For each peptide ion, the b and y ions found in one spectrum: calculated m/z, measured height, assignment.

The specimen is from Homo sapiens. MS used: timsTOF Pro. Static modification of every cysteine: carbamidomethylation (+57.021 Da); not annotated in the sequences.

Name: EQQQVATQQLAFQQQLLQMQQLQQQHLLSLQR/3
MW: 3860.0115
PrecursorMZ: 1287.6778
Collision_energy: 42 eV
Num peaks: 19
386.167 70 b3
503.294 24 y4
514.226 54 b4
613.294 100 b5
616.378 65 y5
684.331 64 b6
729.462 52 y6
785.379 63 b7
810.452 59 y13²⁺
866.521 48 y7
875.973 36 y14²⁺
913.437 14 b8
1041.496 36 b9
1117.115 26 y18²⁺
1154.580 24 b10
1181.145 69 y19²⁺
1372.686 39 b12
1538.827 31 y25²⁺
1624.870 36 y27²⁺

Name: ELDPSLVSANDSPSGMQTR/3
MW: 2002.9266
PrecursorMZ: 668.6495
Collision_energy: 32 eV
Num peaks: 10
276.167 83 y2
542.246 100 b5
592.287 37 y5
655.330 97 b6
679.319 76 y6
754.398 71 b7
776.372 88 y7
841.430 38 b8
863.404 24 y8
1349.611 63 y13

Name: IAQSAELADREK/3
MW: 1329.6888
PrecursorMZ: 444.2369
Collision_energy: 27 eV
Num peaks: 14
366.206 63 y6²⁺
430.727 66 y7²⁺
432.257 41 y3
528.278 48 b10²⁺
547.283 50 y4
573.791 57 y10²⁺
592.799 100 b11²⁺
609.310 59 y11²⁺
618.321 48 y5
713.383 47 b7
731.405 48 y6
860.447 76 y7
931.484 59 y8
1018.516 64 y9

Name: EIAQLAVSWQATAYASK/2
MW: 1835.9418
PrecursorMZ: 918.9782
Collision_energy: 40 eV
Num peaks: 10
442.230 94 b4
468.245 51 y4
555.314 92 b5
626.351 71 b6
640.330 100 y6
725.419 44 b7
1025.505 71 y9
1112.537 49 y10
1126.589 20 b10
1369.711 47 b13

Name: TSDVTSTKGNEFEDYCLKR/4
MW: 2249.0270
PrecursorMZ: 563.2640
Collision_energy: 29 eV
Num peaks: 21
303.214 31 y2
304.114 38 b3
370.200 47 y5²⁺
403.182 57 b4
416.298 31 y3
492.234 77 y7²⁺
496.238 32 b10²⁺
560.759 5 b11²⁺
576.329 100 y4
630.290 36 y9²⁺
687.311 42 y10²⁺
698.815 49 b13²⁺
715.822 48 y11²⁺
739.392 42 y5
779.870 40 y12²⁺
854.419 40 y6
873.909 41 y14²⁺
924.433 11 y15²⁺
983.461 32 y7
1130.530 35 y8
1430.637 6 y11

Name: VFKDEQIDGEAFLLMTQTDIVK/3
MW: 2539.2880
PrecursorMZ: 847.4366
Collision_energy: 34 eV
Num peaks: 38
359.265 23 y3
375.239 28 b3
468.247 29 y8²⁺
474.292 76 y4
488.243 32 b8²⁺
490.266 9 b4
516.753 24 b9²⁺
524.789 16 y9²⁺
575.340 33 y5
581.275 100 b10²⁺
581.331 25 y10²⁺
616.793 30 b11²⁺
654.865 30 y11²⁺
690.328 93 b12²⁺
703.398 40 y6
746.870 59 b13²⁺
747.367 46 b6
803.412 48 b14²⁺
804.446 90 y7
840.929 39 y15²⁺
860.451 34 b7
868.932 27 b15²⁺
919.456 35 b16²⁺
935.487 93 y8
961.501 28 y17²⁺
975.478 20 b8
1032.500 26 b9
1034.009 32 b18²⁺
1048.571 43 y9
1091.522 41 b19²⁺
1161.542 23 b10
1161.655 4 y10
1232.579 15 b11
1308.723 18 y11
1379.648 17 b12
1379.760 8 y12
1492.732 13 b13
1605.816 17 b14

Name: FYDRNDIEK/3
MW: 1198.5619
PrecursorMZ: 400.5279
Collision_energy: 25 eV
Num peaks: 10
276.155 53 y2
387.709 79 y6²⁺
389.239 52 y3
445.222 100 y7²⁺
526.754 66 y8²⁺
527.235 57 b8²⁺
582.267 56 b4
618.309 53 y5
889.437 40 y7
924.421 52 b7

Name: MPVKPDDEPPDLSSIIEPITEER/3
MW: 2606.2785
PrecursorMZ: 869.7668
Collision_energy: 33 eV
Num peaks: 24
392.189 42 b7²⁺
433.204 17 y3
456.264 8 b4
505.237 36 b9²⁺
534.252 31 y4
553.763 30 b10²⁺
611.276 46 b11²⁺
647.336 27 y5
667.818 31 b12²⁺
711.334 31 b13²⁺
744.389 33 y6
751.391 28 y13²⁺
754.851 100 b14²⁺
811.393 42 b15²⁺
867.935 47 b16²⁺
873.431 26 y7
932.456 19 b17²⁺
986.515 22 y8
1037.524 12 b19²⁺
1099.599 16 y9
1140.566 12 y20²⁺
1186.631 14 y10
1221.546 14 b11
1334.630 4 b12

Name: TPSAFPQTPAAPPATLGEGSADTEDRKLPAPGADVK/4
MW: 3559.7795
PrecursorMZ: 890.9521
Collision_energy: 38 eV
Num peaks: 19
357.177 65 b4
504.245 97 b5
586.320 89 y6
601.298 55 b6
633.862 100 y12²⁺
729.357 56 b7
754.409 62 y8
806.420 59 y15²⁺
830.404 61 b8
913.966 81 y18²⁺
978.487 59 y19²⁺
998.494 62 b10
1006.998 61 y20²⁺
1063.540 71 y21²⁺
1069.531 81 b11
1114.064 91 y22²⁺
1149.582 53 y23²⁺
1198.109 41 y24²⁺
1246.635 74 y25²⁺

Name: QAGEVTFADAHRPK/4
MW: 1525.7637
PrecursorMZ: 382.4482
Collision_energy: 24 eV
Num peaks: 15
200.103 28 b2
257.124 41 b3
362.198 91 y6²⁺
386.167 70 b4
397.717 100 y7²⁺
400.267 52 y3
471.251 49 y8²⁺
485.235 32 b5
521.775 93 y9²⁺
537.326 58 y4
608.363 45 y5
723.390 67 y6
794.427 52 y7
804.389 28 b8
941.495 41 y8

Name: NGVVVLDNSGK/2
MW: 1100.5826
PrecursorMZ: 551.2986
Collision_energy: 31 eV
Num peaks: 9
271.140 8 b3
291.166 50 y3
370.208 55 b4
405.209 42 y4
520.236 100 y5
633.320 52 y6
732.389 60 y7
831.457 62 y8
930.525 75 y9

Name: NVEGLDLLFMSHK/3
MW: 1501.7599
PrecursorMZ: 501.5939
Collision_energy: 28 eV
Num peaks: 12
284.172 85 y2
343.161 59 b3
371.204 100 y3
502.244 66 y4
628.294 47 b6
645.332 35 y11²⁺
649.313 86 y5
741.378 45 b7
762.397 44 y6
875.481 66 y7
990.508 65 y8
1103.592 47 y9

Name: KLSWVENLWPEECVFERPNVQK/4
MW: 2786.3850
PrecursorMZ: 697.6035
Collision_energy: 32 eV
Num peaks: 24
258.152 57 b4²⁺
329.218 25 b3
372.208 64 b6²⁺
429.229 100 b7²⁺
435.743 5 y7²⁺
485.771 46 b8²⁺
488.283 11 y4
515.298 43 b4
578.811 54 b9²⁺
585.336 34 y5
614.366 54 b5
638.827 52 y10²⁺
703.348 54 y11²⁺
741.437 33 y6
743.409 78 b6
767.870 70 y12²⁺
816.396 93 y13²⁺
857.452 22 b7
870.479 54 y7
909.436 12 y14²⁺
970.536 87 b8
1017.548 39 y8
1116.616 42 y9
1156.615 25 b9

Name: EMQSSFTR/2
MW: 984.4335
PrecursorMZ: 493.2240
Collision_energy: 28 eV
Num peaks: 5
389.149 100 b3
423.235 77 y3
510.267 83 y4
597.299 85 y5
725.358 77 y6